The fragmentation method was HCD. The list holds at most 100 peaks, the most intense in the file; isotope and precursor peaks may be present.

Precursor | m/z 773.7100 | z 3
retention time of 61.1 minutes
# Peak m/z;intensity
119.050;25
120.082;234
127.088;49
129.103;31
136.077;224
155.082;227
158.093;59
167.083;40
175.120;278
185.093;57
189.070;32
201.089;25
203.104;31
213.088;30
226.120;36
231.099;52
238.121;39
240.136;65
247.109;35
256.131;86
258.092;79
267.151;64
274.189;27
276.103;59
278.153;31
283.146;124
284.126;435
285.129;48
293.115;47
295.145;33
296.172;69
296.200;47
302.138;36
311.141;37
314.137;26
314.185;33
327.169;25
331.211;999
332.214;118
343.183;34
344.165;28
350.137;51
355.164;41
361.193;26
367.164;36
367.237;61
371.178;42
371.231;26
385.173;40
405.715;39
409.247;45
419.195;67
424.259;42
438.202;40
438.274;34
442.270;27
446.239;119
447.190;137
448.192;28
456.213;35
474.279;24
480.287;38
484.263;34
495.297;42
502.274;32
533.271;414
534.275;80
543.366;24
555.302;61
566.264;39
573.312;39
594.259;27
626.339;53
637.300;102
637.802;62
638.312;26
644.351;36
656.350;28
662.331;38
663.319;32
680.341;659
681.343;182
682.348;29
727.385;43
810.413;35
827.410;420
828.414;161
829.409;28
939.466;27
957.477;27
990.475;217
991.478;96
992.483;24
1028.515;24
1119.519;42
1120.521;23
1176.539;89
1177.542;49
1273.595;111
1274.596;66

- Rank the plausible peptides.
  MGSLLAATTEAPGEYFFSDGVR - 99%

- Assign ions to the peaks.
  y1: 175.120
y2: 274.189
y3: 331.211
y4: 446.239
y5: 533.271
y6: 680.341
y7: 827.410
y8: 990.475
y9: 1119.519
y10: 1176.539
y11: 1273.595
y11^2+: 637.300
b2: 189.070
b3: 276.103
b5: 502.274
b6: 573.312
b7: 644.351
y1-NH3: 158.093
y3-NH3: 314.185
y6-H2O: 662.331
y6-NH3: 663.319
b3-H2O: 258.092
b4-H2O: 371.178
b5-H2O: 484.263
b6-H2O: 555.302
b7-H2O: 626.339
b8-H2O: 727.385
b10-H2O: 957.477
b11-H2O: 1028.515
a5: 474.279
internal PG-CO: 127.088
internal PG: 155.082
internal TT-H2O: 185.093
internal EA: 201.089
internal TT: 203.104
internal TE-H2O: 213.088
internal APG: 226.120
internal TE: 231.099
internal FF-CO: 267.151
internal YF-CO: 283.146
internal PGE: 284.126
internal EY: 293.115
internal FF: 295.145
internal TEA: 302.138
internal YF: 311.141
internal GEY: 350.137
internal EAPG: 355.164
internal GSLL: 371.231
internal PGEY: 447.190
internal PGEYF: 594.259
immonium F: 120.082
immonium Y: 136.077
internal PGE M+1: 285.129
y3 M+1: 332.214
internal PGEY M+1: 448.192
y5 M+1: 534.275
y11^2+ M+1: 637.802
y6 M+1: 681.343
y6 M+2: 682.348
y7 M+1: 828.414
y8 M+1: 991.478
y8 M+2: 992.483
y9 M+1: 1120.521
y10 M+1: 1177.542
y11 M+1: 1274.596

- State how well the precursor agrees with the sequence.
  Theory gives m/z 773.7036; the error is then +8.3 ppm.

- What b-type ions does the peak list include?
  b2, b3, b5, b6 and b7.

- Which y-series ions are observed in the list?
  y1, y2, y3, y4, y5, y6, y7, y8, y9, y10 and y11.

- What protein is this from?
  Inosine-5'-monophosphate dehydrogenase 1 (IMPDH1, P20839), residues 386 to 407.